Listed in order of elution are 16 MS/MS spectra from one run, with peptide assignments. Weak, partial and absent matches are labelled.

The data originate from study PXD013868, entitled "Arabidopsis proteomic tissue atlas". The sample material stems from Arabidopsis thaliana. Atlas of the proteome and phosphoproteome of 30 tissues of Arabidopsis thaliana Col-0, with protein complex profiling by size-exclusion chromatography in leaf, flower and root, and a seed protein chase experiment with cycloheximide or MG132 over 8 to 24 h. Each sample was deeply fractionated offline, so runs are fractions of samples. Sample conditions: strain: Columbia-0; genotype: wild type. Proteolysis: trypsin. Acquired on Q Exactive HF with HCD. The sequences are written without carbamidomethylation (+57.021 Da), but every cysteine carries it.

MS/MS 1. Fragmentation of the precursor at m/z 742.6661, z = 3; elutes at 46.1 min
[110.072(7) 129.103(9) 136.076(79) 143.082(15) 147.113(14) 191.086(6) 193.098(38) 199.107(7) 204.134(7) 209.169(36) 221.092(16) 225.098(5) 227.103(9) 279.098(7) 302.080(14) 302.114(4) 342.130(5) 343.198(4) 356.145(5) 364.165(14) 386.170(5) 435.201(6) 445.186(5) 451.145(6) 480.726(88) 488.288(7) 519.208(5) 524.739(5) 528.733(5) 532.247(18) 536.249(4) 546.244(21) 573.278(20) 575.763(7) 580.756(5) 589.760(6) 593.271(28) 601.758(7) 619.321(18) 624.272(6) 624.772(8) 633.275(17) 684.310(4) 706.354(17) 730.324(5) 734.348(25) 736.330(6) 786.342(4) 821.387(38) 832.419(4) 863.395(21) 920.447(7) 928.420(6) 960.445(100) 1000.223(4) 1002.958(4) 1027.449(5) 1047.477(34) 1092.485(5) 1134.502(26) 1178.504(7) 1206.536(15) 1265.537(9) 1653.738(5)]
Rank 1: GYSHKPEEYSSPEDMANGVK with an M+1 precursor [high]
Peak assignments: 147.113 = y1+ | 488.288 = y5+ | 619.321 = y6+ | 734.348 = y7+ | 863.395 = y8+ | 960.445 = y9+ | 480.726 = y9++ | 1047.477 = y10+ | 1134.502 = y11+ | 1002.958 = y18++ | 221.092 = b2+ | 445.186 = b4+ | 573.278 = b5+ | 928.420 = b8+ | 546.244 = b9++ | 1178.504 = b10+ | 589.760 = b10++ | 1265.537 = b11+ | 633.275 = b11++ | 129.103 = y1-H2O+ | 580.756 = b10-H2O++ | 624.272 = b11-H2O++ | 193.098 = a2+ | 736.330 = parent-H2O+++ | 199.107 = internal PE-CO | 225.098 = internal SH | 227.103 = internal PE | 342.130 = internal PED | 356.145 = internal PEE | 519.208 = internal PEEY | 110.072 = immonium H | 136.076 = immonium Y | 624.772 = b11-H2O++ isotope

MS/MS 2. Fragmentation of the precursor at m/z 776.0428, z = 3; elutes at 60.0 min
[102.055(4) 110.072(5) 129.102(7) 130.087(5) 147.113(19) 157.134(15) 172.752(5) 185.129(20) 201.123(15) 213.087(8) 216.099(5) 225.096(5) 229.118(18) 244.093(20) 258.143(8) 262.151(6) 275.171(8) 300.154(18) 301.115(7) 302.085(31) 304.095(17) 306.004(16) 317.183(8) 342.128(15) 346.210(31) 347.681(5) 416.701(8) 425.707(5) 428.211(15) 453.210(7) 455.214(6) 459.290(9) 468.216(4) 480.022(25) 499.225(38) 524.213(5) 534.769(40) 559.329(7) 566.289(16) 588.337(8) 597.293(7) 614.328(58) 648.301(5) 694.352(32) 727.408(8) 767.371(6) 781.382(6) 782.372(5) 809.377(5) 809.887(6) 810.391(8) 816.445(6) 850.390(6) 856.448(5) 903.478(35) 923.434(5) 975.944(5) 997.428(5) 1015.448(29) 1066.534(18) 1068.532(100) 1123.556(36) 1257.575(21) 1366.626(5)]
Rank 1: HSVEIQSSM[Oxidation]LEPDELPNAGQK with an M+1 precursor [high]
Peak assignments: 147.113 = y1+ | 275.171 = y2+ | 614.328 = y6+ | 727.408 = y7+ | 856.448 = y8+ | 1068.532 = y10+ | 534.769 = y10++ | 225.096 = b2+ | 453.210 = b4+ | 566.289 = b5+ | 694.352 = b6+ | 347.681 = b6++ | 781.382 = b7+ | 1015.448 = b9+ | 1257.575 = b11+ | 129.102 = y1-H2O+ | 130.087 = y1-NH3+ | 258.143 = y2-NH3+ | 597.293 = y6-NH3+ | 425.707 = b8-H2O++ | 997.428 = b9-H2O+ | 499.225 = b9-H2O++ | 201.123 = internal VE-CO | 213.087 = internal PD | 216.099 = internal QS | 229.118 = internal VE | 342.128 = internal EPD | 455.214 = internal LEPD | 468.216 = internal PNAGQ | 102.055 = immonium E | 110.072 = immonium H

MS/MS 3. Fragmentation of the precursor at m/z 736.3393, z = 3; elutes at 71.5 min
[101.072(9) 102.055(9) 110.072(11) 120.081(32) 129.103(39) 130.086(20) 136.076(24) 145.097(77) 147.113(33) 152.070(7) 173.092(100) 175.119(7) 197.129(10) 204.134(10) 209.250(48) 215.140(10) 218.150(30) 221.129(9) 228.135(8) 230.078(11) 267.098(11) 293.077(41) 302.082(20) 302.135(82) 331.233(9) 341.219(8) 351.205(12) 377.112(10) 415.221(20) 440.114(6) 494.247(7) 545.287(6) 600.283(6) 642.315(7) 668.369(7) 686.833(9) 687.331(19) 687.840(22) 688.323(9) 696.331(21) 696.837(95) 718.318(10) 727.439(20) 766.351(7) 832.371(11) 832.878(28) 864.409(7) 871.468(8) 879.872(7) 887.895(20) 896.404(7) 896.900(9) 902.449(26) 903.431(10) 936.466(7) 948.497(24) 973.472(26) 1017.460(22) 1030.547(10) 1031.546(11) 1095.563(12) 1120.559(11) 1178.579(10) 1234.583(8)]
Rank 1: TAELQDNAENFASM[Oxidation]AHELAK with an M+1 precursor [high]
Peak assignments: 147.113 = y1+ | 218.150 = y2+ | 331.233 = y3+ | 668.369 = y6+ | 902.449 = y8+ | 973.472 = y9+ | 1120.559 = y10+ | 1234.583 = y11+ | 832.371 = y15++ | 896.404 = y16++ | 1017.460 = y18++ | 173.092 = b2+ | 302.135 = b3+ | 415.221 = b4+ | 129.103 = y1-H2O+ | 130.086 = y1-NH3+ | 766.351 = y14-NH3++ | 887.895 = y16-NH3++ | 145.097 = a2+ | 230.078 = internal DN | 101.072 = immonium Q | 102.055 = immonium E | 110.072 = immonium H | 120.081 = immonium F | 832.878 = y15++ isotope | 896.900 = y16++ isotope

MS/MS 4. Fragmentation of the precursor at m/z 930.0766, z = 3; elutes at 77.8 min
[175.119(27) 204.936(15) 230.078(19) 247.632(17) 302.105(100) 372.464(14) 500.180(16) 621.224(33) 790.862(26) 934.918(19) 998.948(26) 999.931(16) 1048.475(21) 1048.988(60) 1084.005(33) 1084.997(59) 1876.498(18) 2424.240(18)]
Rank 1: DNNNYAVETADNGSFREPAMMIGDR with an M+1 precursor [fairly high]
Peak assignments: 175.119 = y1+ | 790.862 = y14++ | 998.948 = y18++ | 1048.475 = y19++ | 1084.005 = y20++ | 230.078 = b2+ | 621.224 = b5+

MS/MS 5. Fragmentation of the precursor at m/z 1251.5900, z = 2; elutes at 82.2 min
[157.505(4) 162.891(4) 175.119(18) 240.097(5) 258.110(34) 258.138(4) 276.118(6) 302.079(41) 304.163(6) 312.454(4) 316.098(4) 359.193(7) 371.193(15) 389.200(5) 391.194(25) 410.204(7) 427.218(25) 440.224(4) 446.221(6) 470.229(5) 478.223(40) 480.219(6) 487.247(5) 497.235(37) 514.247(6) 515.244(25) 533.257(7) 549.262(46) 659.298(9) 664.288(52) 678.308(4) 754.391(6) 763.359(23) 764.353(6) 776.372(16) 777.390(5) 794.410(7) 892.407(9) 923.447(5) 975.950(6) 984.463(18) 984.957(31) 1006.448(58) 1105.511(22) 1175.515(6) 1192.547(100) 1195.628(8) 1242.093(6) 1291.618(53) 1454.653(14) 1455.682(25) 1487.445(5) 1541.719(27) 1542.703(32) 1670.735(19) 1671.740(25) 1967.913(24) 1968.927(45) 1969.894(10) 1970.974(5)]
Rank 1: SSTLGSPSLESYVSVNEVDASSER with an M+2 precursor [high]
Peak assignments: 175.119 = y1+ | 304.163 = y2+ | 391.194 = y3+ | 478.223 = y4+ | 549.262 = y5+ | 664.288 = y6+ | 763.359 = y7+ | 892.407 = y8+ | 1006.448 = y9+ | 1105.511 = y10+ | 1192.547 = y11+ | 1291.618 = y12+ | 1454.653 = y13+ | 1541.719 = y14+ | 1670.735 = y15+ | 1967.913 = y18+ | 984.463 = y18++ | 276.118 = b3+ | 389.200 = b4+ | 446.221 = b5+ | 533.257 = b6+ | 1175.515 = y11-NH3+ | 975.950 = y18-NH3++ | 258.110 = b3-H2O+ | 371.193 = b4-H2O+ | 515.244 = b6-H2O+ | 1242.093 = parent-NH3++ | 359.193 = internal STLG | 427.218 = internal PSLE | 514.247 = internal PSLES | 984.957 = y18++ isotope | 1671.740 = y15+ isotope | 1968.927 = y18+ isotope

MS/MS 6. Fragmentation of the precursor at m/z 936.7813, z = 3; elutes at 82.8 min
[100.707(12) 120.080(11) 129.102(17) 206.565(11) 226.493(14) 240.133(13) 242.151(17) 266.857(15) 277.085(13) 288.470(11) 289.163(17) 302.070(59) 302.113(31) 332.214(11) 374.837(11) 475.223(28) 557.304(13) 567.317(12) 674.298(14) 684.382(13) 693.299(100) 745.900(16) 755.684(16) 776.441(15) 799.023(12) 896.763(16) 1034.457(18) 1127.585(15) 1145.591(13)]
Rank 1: EKLDVVVTGADIESGEMNNISMGENR with an M+1 precursor [low]
Peak assignments: 289.163 = y2+ | 475.223 = y4+ | 693.299 = y6+ | 1034.457 = y9+ | 684.382 = b6+ | 1127.585 = b11+ | 240.133 = b2-H2O+ | 567.317 = b5-H2O+

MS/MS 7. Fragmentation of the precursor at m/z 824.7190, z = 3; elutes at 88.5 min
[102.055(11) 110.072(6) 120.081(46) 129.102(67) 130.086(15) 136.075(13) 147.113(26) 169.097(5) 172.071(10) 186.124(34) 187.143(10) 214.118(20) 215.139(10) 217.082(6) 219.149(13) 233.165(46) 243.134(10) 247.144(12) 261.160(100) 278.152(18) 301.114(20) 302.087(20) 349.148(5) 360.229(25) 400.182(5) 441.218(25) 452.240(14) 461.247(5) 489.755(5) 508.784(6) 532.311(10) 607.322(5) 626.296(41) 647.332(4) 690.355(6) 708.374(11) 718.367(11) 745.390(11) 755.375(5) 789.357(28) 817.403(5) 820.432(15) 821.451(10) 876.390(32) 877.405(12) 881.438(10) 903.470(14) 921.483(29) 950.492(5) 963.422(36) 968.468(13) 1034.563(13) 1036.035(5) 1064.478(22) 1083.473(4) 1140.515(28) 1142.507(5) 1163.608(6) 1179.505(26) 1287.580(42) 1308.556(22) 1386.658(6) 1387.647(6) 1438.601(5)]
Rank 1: NVKPFSFTLEEDTSSYGQYMK with an M+1 precursor [high]
Peak assignments: 147.113 = y1+ | 278.152 = y2+ | 441.218 = y3+ | 626.296 = y5+ | 789.357 = y6+ | 876.390 = y7+ | 963.422 = y8+ | 1064.478 = y9+ | 1179.505 = y10+ | 1308.556 = y11+ | 214.118 = b2+ | 820.432 = b7+ | 921.483 = b8+ | 461.247 = b8++ | 1034.563 = b9+ | 1163.608 = b10+ | 129.102 = y1-H2O+ | 130.086 = y1-NH3+ | 903.470 = b8-H2O+ | 452.240 = b8-H2O++ | 508.784 = b9-H2O++ | 186.124 = a2+ | 187.143 = internal TL-CO | 215.139 = internal TL | 217.082 = internal DT | 243.134 = internal LE | 349.148 = internal YGQ | 102.055 = immonium E | 120.081 = immonium F | 136.075 = immonium Y

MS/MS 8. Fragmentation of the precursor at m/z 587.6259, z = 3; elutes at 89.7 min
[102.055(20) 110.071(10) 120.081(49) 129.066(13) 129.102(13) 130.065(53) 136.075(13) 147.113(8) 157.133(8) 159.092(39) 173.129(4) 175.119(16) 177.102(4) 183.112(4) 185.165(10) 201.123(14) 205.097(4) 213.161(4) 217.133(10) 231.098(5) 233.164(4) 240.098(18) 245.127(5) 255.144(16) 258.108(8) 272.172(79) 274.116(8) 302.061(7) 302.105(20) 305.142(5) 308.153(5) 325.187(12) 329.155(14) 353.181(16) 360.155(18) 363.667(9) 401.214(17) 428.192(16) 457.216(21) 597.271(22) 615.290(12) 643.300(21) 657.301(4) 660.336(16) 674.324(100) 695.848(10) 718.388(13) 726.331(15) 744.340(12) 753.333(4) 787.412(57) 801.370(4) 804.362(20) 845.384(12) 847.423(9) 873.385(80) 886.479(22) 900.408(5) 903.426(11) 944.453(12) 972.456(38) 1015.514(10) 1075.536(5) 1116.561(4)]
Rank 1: RGDQWTEVLSWEPR with an M+2 precursor [high]
Peak assignments: 175.119 = y1+ | 272.172 = y2+ | 401.214 = y3+ | 674.324 = y5+ | 787.412 = y6+ | 886.479 = y7+ | 1015.514 = y8+ | 1116.561 = y9+ | 329.155 = b3+ | 457.216 = b4+ | 643.300 = b5+ | 744.340 = b6+ | 873.385 = b7+ | 972.456 = b8+ | 255.144 = y2-NH3+ | 657.301 = y5-NH3+ | 726.331 = b6-H2O+ | 363.667 = b6-H2O++ | 428.192 = b7-H2O++ | 845.384 = a7+ | 944.453 = a8+ | 173.129 = internal LS-CO | 183.112 = internal LS-H2O | 185.165 = internal VL-CO | 201.123 = internal LS | 213.161 = internal VL | 231.098 = internal TE | 274.116 = internal SW | 102.055 = immonium E | 159.092 = immonium W

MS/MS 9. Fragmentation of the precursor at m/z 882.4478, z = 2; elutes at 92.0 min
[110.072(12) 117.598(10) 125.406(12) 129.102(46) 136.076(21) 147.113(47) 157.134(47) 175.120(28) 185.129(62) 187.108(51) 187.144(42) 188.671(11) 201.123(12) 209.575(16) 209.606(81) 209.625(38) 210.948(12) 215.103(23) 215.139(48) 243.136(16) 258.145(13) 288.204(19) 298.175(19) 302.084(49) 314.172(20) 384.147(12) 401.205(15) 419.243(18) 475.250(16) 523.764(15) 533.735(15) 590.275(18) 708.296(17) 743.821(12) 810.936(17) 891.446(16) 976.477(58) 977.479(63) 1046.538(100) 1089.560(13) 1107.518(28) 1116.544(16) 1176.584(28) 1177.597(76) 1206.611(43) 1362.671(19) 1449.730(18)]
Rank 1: ALESGQSIEAEVEMLR with an M+2 precursor [fairly high]
Peak assignments: 175.120 = y1+ | 288.204 = y2+ | 419.243 = y3+ | 976.477 = y8+ | 1089.560 = y9+ | 1176.584 = y10+ | 185.129 = b2+ | 314.172 = b3+ | 401.205 = b4+ | 157.134 = a2+ | 977.479 = y8+ isotope | 1177.597 = y10+ isotope

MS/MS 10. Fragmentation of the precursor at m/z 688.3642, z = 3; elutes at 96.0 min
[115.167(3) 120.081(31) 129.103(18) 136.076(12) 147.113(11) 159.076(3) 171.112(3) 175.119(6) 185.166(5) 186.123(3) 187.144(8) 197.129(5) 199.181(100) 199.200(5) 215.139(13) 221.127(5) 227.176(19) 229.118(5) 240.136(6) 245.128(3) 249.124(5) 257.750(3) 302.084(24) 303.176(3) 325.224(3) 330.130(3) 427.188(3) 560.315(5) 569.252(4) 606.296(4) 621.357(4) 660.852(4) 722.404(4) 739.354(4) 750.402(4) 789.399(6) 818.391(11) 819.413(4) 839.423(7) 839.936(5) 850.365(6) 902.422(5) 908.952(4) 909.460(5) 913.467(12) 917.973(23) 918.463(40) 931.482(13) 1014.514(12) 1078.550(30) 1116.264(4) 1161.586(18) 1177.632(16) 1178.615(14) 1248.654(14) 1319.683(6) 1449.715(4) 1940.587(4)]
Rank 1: LIGTVEEAAVFLEEEKQR with an M+2 precursor [fairly high]
Peak assignments: 175.119 = y1+ | 303.176 = y2+ | 560.315 = y4+ | 818.391 = y6+ | 931.482 = y7+ | 1078.550 = y8+ | 1177.632 = y9+ | 1248.654 = y10+ | 1319.683 = y11+ | 789.399 = y13++ | 917.973 = y16++ | 227.176 = b2+ | 913.467 = y7-H2O+ | 908.952 = y16-H2O++ | 909.460 = y16-NH3++ | 199.181 = a2+ | 159.076 = internal GT | 171.112 = internal IG | 229.118 = internal VE | 330.130 = internal EEA | 120.081 = immonium F

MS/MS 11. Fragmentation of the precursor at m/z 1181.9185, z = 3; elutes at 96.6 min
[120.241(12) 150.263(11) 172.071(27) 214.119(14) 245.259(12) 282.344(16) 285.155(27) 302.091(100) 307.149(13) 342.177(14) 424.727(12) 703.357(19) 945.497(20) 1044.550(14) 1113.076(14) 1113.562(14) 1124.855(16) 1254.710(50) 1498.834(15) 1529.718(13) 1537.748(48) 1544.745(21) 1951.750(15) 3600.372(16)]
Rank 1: NGIGLCQSCDIVIQNEKDDQPIVELSDVNLR with an M+2 precursor [low] / NGIGLCQSCDIVIQN[Deamidated]EKDDQPIVELSDVNLR with an M+1 precursor [very low]
The 1 Da shift has two readings: isotope or deamidation.
Peak assignments under the best match: 945.497 = y8+ | 1044.550 = y9+ | 1254.710 = y11+ | 1113.076 = y19++ | 172.071 = b2+ | 285.155 = b3+ | 342.177 = b4+

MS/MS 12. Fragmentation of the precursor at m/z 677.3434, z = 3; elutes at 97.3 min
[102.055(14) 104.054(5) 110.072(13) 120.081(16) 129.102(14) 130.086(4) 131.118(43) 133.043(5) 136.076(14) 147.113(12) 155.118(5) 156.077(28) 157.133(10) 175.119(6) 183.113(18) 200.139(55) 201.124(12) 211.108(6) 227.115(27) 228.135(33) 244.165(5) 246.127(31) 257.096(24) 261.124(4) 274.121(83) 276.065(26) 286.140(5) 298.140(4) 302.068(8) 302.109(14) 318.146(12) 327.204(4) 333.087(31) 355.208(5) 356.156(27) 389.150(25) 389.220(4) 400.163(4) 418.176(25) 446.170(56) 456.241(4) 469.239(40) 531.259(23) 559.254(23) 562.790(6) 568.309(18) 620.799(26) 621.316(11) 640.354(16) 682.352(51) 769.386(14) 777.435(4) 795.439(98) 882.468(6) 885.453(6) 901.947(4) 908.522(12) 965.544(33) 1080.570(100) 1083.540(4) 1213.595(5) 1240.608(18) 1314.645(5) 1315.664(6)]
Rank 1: NLGPYVATMAEIEGLDAHK with an M+1 precursor [fairly high]
Peak assignments: 147.113 = y1+ | 355.208 = y3+ | 769.386 = y7+ | 882.468 = y8+ | 1213.595 = y11+ | 1314.645 = y12+ | 228.135 = b2+ | 129.102 = y1-H2O+ | 130.086 = y1-NH3+ | 211.108 = b2-NH3+ | 200.139 = a2+ | 102.055 = immonium E | 104.054 = immonium M | 110.072 = immonium H | 136.076 = immonium Y

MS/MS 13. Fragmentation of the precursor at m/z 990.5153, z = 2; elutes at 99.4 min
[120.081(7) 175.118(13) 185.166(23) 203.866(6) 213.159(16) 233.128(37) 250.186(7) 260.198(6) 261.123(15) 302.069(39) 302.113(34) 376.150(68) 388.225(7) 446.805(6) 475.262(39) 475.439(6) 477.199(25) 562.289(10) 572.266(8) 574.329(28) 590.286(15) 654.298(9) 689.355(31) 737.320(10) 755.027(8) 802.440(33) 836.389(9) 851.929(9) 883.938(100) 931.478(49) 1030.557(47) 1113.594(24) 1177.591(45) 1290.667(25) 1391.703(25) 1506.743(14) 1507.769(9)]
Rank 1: VLPYDTLM[Oxidation]VELDVSNVR with an M+1 precursor [high]
Peak assignments: 175.118 = y1+ | 388.225 = y3+ | 475.262 = y4+ | 574.329 = y5+ | 931.478 = y8+ | 1030.557 = y9+ | 1391.703 = y12+ | 1506.743 = y13+ | 883.938 = y15++ | 213.159 = b2+ | 689.355 = b6+ | 802.440 = b7+ | 1177.591 = b10+ | 1290.667 = b11+ | 1113.594 = y10-CH4SO+ | 851.929 = y15-CH4SO++ | 185.166 = a2+ | 233.128 = internal PY-CO | 261.123 = internal PY | 376.150 = internal PYD | 477.199 = internal PYDT | 590.286 = internal PYDTL | 737.320 = internal PYDTLM[Oxidation]

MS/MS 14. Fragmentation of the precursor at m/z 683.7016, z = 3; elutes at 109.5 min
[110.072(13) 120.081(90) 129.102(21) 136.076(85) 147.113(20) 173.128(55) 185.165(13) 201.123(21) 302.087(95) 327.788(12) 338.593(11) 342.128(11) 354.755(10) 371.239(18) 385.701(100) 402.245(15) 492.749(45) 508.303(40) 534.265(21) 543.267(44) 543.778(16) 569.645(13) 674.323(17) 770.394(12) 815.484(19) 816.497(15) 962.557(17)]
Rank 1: RLTHFDVDTFVEEVLVK with an M+2 precursor [fairly high]
Peak assignments: 147.113 = y1+ | 815.484 = y7+ | 962.557 = y8+ | 371.239 = b3+ | 508.303 = b4+ | 770.394 = b6+ | 385.701 = b6++ | 492.749 = b8++ | 543.267 = b9++ | 129.102 = y1-H2O+ | 534.265 = b9-H2O++ | 110.072 = immonium H | 120.081 = immonium F

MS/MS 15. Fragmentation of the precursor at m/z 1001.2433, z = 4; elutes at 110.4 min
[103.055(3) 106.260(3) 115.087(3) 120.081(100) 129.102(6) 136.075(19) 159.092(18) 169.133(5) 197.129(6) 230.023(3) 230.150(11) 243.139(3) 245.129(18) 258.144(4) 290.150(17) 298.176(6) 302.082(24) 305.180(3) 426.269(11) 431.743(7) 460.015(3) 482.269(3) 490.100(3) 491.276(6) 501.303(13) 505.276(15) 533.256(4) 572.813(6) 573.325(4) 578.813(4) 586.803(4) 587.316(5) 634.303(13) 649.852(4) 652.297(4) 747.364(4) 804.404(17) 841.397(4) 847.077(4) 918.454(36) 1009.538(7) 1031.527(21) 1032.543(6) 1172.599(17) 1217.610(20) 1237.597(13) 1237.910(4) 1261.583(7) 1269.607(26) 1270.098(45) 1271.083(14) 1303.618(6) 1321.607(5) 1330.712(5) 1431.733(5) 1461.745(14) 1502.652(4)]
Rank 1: AAFPVTKPPGANFYPPDMDKM[Oxidation]EFTLWLNGLTEEQK with an M+3 precursor [low] / AAFPVTKPPGANFYPPDM[Oxidation]DKMEFTLWLNGLTEEQK with an M+3 precursor [low]
Positional isomers that this scan does not fully resolve.
Peak assignments under the best match: 533.256 = y4+ | 634.303 = y5+ | 804.404 = y7+ | 918.454 = y8+ | 1031.527 = y9+ | 1217.610 = y10+ | 1330.712 = y11+ | 1431.733 = y12+ | 1269.607 = y21++ | 290.150 = b3+ | 587.316 = b6+ | 649.852 = b13++ | 1461.745 = b14+ | 129.102 = y1-H2O+ | 258.144 = y2-NH3+ | 1237.597 = y21-CH4SO++ | 115.087 = a2+ | 169.133 = internal PV-CO | 197.129 = internal PV | 230.150 = internal TK | 245.129 = internal FP | 298.176 = internal PVT | 426.269 = internal PVTK | 120.081 = immonium F | 136.075 = immonium Y | 159.092 = immonium W | 1270.098 = y21++ isotope

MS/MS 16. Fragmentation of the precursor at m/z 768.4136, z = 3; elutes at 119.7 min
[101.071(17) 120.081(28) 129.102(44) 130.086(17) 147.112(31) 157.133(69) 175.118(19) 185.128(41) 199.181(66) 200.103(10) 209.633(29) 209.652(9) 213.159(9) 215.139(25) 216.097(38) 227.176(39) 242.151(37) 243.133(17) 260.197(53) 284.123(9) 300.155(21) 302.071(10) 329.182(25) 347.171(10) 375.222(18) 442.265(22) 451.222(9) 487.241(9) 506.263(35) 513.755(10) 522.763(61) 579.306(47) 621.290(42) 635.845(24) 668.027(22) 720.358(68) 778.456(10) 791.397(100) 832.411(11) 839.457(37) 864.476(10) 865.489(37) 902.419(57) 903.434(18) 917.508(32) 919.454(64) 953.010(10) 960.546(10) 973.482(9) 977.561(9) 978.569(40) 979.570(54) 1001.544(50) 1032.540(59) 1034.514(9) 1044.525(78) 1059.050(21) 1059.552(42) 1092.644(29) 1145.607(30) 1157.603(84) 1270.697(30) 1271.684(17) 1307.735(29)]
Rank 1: STGLDKLEEALLLQAVDMDLK with an M+1 precursor [high]
Peak assignments: 147.112 = y1+ | 260.197 = y2+ | 375.222 = y3+ | 506.263 = y4+ | 621.290 = y5+ | 720.358 = y6+ | 791.397 = y7+ | 919.454 = y8+ | 1032.540 = y9+ | 973.482 = b9+ | 487.241 = b9++ | 1044.525 = b10+ | 522.763 = b10++ | 1157.603 = b11+ | 579.306 = b11++ | 1270.697 = b12+ | 635.845 = b12++ | 129.102 = y1-H2O+ | 130.086 = y1-NH3+ | 902.419 = y8-NH3+ | 451.222 = y8-H2O++ | 513.755 = b10-H2O++ | 157.133 = internal AL-CO | 185.128 = internal AL | 199.181 = internal LL-CO | 200.103 = internal QA | 215.139 = internal LE-CO | 227.176 = internal LL | 242.151 = internal LQ | 243.133 = internal LE | 101.071 = immonium Q